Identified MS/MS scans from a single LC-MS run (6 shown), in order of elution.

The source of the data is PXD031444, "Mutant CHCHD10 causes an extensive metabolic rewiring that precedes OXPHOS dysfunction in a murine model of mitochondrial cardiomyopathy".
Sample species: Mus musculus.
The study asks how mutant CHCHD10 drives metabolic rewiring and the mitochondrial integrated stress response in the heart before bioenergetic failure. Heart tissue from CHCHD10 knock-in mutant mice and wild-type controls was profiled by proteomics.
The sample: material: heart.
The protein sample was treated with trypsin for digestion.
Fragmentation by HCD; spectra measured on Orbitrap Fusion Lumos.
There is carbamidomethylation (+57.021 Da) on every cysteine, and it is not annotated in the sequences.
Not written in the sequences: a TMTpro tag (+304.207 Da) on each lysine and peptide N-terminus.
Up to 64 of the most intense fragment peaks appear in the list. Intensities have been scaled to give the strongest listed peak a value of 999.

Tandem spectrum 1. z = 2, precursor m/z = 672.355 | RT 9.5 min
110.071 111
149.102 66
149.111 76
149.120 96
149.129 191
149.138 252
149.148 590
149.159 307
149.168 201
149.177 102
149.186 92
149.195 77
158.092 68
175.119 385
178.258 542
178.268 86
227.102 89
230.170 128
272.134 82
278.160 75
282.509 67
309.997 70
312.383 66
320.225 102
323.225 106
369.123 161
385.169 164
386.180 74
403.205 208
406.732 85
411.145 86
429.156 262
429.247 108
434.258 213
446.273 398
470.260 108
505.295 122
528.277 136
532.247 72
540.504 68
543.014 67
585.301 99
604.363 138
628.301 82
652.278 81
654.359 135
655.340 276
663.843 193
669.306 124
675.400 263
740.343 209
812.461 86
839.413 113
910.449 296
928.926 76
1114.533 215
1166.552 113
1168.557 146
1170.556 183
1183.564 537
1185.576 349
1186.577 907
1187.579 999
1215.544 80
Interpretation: EAVAHENNR 0.99
Mods: only the fixed ones | Intensity explained: 26% | Source protein: Gamma-soluble NSF attachment protein (Napg, Q9CWZ7) | Residues: 61-69 | Protein's organism: Mus musculus | Order not shown by the fragments: none
Annotated peaks:
m/z 110.071: imm(H)
m/z 158.092: y(1)-NH3
m/z 175.119: y(1)
m/z 272.134: y(2)-NH3
m/z 386.180: y(3)-NH3
m/z 403.205: y(3)
m/z 406.732: b(5)²⁺
m/z 434.258: b(1)
m/z 505.295: b(2)
m/z 528.277: b(7)²⁺
m/z 532.247: y(4)
m/z 585.301: b(8)²⁺
m/z 604.363: b(3)
m/z 652.278: y(5)-NH3
m/z 663.843: precursor-NH3²⁺
m/z 669.306: y(5)
m/z 675.400: b(4)
m/z 740.343: y(6)
m/z 812.461: b(5)
m/z 839.413: y(7)
m/z 910.449: y(8)

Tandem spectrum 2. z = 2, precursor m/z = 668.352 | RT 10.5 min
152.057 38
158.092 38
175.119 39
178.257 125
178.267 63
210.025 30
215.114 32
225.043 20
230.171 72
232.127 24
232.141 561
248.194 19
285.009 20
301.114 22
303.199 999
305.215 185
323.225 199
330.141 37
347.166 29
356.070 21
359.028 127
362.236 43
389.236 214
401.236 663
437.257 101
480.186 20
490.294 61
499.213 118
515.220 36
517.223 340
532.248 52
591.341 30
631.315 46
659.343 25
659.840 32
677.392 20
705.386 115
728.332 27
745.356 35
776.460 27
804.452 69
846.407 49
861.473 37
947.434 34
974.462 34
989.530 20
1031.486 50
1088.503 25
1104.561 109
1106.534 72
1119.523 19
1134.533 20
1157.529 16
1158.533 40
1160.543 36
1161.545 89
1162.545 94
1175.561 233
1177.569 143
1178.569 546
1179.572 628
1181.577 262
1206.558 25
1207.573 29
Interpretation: GQTNVGQDGR 0.99
Mods: only the fixed ones | Intensity explained: 25% | Source protein: Vacuolar protein sorting-associated protein 53 homolog (Vps53, Q8CCB4) | Residues: 85-94 | Protein's organism: Mus musculus | Order not shown by the fragments: none
Annotated peaks:
m/z 158.092: y(1)-NH3
m/z 175.119: y(1)
m/z 215.114: y(2)-NH3
m/z 232.141: y(2)
m/z 301.114: GQD internal
m/z 305.215: tag ion
m/z 330.141: y(3)-NH3
m/z 347.166: y(3)
m/z 362.236: b(1)
m/z 490.294: b(2)
m/z 515.220: y(5)-NH3
m/z 532.248: y(5)
m/z 591.341: b(3)
m/z 631.315: y(6)
m/z 659.343: precursor-H2O²⁺
m/z 659.840: precursor-NH3²⁺
m/z 677.392: a(4)
m/z 705.386: b(4)
m/z 728.332: y(7)-NH3
m/z 745.356: y(7)
m/z 776.460: a(5)
m/z 804.452: b(5)
m/z 846.407: y(8)
m/z 861.473: b(6)
m/z 974.462: y(9)
m/z 989.530: b(7)
m/z 1104.561: b(8)

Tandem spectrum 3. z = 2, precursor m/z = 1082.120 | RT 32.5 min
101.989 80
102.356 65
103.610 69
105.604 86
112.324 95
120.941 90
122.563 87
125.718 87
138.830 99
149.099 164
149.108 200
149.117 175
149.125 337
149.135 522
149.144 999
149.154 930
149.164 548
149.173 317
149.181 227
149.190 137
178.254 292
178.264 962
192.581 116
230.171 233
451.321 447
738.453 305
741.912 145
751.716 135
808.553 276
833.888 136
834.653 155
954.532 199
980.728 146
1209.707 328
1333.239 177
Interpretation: AKTNADTDGMVK 0.90
Mods: only the fixed ones | Intensity explained: 18% | Source protein: Dihydrolipoyl dehydrogenase, mitochondrial (Dld, O08749) | Residues: 429-440 | Protein's organism: Mus musculus | Order not shown by the fragments: A1-K2, T3-D6, T7-D8, M10-V11
Annotated peaks:
m/z 451.321: y(1)
m/z 738.453: y(4)
m/z 741.912: b(9)²⁺
m/z 808.553: b(2)
m/z 954.532: y(6)
m/z 1209.707: b(6)

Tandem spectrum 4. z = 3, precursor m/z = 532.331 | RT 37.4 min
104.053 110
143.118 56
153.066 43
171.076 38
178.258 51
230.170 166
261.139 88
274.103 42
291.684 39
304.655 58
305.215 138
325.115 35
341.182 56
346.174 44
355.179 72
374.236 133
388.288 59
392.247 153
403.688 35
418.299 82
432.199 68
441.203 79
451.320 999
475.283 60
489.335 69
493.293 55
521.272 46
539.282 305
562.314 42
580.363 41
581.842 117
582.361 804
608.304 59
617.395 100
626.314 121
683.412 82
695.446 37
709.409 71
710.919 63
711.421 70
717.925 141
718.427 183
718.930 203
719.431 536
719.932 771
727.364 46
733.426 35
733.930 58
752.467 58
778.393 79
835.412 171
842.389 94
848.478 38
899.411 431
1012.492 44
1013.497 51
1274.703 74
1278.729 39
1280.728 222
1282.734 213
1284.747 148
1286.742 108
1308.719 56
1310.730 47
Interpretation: LAQIREEK 0.98
Mods: only the fixed ones | Intensity explained: 18% | Order not shown by the fragments: I4-R5
Annotated peaks:
m/z 305.215: tag ion
m/z 418.299: b(1)
m/z 451.320: y(1)
m/z 489.335: b(2)
m/z 580.363: y(2)
m/z 617.395: b(3)
m/z 709.409: y(3)
m/z 848.478: y(4)-NH3
Likely interfering peptide: SM[Oxidation]STDGLMK/3 at m/z 531.95, with b(2) 539.282, y(2) 582.361, b(3) 626.314, y(3) 695.446, b(4) 727.364, y(4) 752.467, b(5) 842.389, b(6) 899.411, b(7) 1012.492

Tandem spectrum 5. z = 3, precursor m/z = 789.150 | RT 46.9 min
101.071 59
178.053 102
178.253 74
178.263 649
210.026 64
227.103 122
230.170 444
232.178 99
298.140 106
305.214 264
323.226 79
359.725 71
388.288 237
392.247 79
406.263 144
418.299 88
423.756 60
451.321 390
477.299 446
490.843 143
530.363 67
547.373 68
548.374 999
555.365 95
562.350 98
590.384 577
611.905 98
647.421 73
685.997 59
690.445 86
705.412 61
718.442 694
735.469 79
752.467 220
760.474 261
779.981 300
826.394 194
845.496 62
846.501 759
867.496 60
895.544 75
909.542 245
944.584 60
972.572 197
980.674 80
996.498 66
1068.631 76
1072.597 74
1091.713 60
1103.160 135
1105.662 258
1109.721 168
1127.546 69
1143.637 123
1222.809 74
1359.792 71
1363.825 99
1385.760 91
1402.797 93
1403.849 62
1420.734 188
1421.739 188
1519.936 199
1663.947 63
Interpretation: TALQQPEAIEKPK 0.99
Mods: only the fixed ones | Intensity explained: 59% | Source protein: Dual specificity calcium/calmodulin-dependent 3',5'-cyclic nucleotide phosphodiesterase 1C (Pde1c, Q64338) | Residues: 354-366 | Protein's organism: Mus musculus | Order not shown by the fragments: P6-E7
Annotated peaks:
m/z 101.071: imm(Q)
m/z 227.103: PE internal
m/z 298.140: PEA internal
m/z 305.214: tag ion
m/z 406.263: b(1)
m/z 451.321: y(1)
m/z 477.299: b(2)
m/z 490.843: y(3)²⁺
m/z 530.363: y(2)-H2O
m/z 548.374: y(2)
m/z 555.365: y(4)²⁺
m/z 562.350: EK internal
m/z 590.384: b(3)
m/z 611.905: y(5)²⁺
m/z 647.421: y(6)²⁺
m/z 690.445: a(4)
m/z 718.442: b(4)
m/z 760.474: y(8)²⁺
m/z 846.501: b(5)
m/z 909.542: b(11)²⁺
m/z 972.572: PEAIEK internal
m/z 980.674: y(3)
m/z 1072.597: b(7)
m/z 1091.713: y(4)-H2O
m/z 1109.721: y(4)
m/z 1143.637: b(8)
m/z 1222.809: y(5)
m/z 1385.760: b(10)
m/z 1519.936: y(8)
Likely interfering peptide: SMSTDGLMK/2 at m/z 789.43, with y(4) 752.467, b(5) 826.394, y(5) 867.496, b(7) 996.498, b(8) 1127.546

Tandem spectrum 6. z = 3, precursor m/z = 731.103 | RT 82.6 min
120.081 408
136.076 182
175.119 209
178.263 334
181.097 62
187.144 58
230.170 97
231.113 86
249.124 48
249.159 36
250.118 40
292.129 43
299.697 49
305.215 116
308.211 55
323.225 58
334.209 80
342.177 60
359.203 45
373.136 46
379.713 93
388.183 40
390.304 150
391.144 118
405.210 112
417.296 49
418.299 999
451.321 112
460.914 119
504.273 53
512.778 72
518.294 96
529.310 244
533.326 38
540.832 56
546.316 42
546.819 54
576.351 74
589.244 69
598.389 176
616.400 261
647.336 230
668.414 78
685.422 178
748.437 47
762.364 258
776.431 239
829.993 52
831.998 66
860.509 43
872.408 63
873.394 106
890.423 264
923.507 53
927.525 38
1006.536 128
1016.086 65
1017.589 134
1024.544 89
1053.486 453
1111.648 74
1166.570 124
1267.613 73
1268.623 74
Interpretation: LDKDAIAVLDGIPSR 0.99
Mods: only the fixed ones | Intensity explained: 29% | Source protein: Anaphase-promoting complex subunit 7 (Anapc7, Q9WVM3) | Residues: 117-131 | Protein's organism: Mus musculus | Order not shown by the fragments: K3-D4, V8-D10, P13-S14
Annotated peaks:
m/z 175.119: y(1)
m/z 305.215: tag ion
m/z 342.177: y(3)-NH3
m/z 359.203: y(3)
m/z 390.304: a(1)
m/z 418.299: b(1)
m/z 529.310: y(5)
m/z 533.326: b(2)
m/z 540.832: b(4)²⁺
m/z 576.351: b(5)²⁺
m/z 668.414: b(7)²⁺
m/z 829.993: y(13)²⁺
m/z 831.998: b(10)²⁺
m/z 860.509: b(11)²⁺
m/z 927.525: y(9)
m/z 1111.648: y(11)
Likely interfering peptide: IPTCFTLYQDEITER/3 at m/z 730.71, with y(3) 405.210, y(4) 518.294, b(3) 616.400, y(5) 647.336, y(6) 762.364, b(4) 776.431, y(7) 890.423, b(6) 1024.544, y(8) 1053.486, y(9) 1166.570, y(10) 1267.613